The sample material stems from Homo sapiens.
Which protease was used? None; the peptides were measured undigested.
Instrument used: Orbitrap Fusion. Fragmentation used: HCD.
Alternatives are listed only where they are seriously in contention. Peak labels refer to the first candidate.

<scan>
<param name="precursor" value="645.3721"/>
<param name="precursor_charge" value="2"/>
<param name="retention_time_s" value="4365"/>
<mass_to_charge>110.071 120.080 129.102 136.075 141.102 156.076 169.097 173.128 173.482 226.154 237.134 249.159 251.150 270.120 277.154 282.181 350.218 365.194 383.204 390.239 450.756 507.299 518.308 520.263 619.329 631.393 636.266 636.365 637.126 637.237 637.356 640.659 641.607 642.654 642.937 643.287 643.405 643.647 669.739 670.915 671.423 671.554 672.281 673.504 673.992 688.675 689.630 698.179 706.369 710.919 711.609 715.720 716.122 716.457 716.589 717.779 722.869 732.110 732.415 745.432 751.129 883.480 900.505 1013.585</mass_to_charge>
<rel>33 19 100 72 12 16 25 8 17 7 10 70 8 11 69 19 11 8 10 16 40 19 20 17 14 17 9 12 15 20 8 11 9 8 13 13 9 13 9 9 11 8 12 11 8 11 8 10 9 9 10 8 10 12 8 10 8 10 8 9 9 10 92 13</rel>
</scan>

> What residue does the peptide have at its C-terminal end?
Histidine, H.

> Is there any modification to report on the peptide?
No.

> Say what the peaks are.
156.076: y1; 270.120: y2; 383.204: y3; 520.263: y4; 619.329: y5; 732.415: y6; 900.505: y8; 450.756: y8^2+; 1013.585: y9; 507.299: y9^2+; 277.154: b2; 390.239: b3; 365.194: y3-18; 883.480: y8-17; 249.159: a2; 636.365: precursor-18^2+; 141.102: internal PA-28; 169.097: internal PA; 237.134: internal VH; 251.150: internal HI; 282.181: internal LPA; 350.218: internal IVH; 518.308: internal PAIVH; 631.393: internal PAIVHI; 110.071: imm. H; 136.075: imm. Y

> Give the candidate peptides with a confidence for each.
YLLPAIVHINH [99%]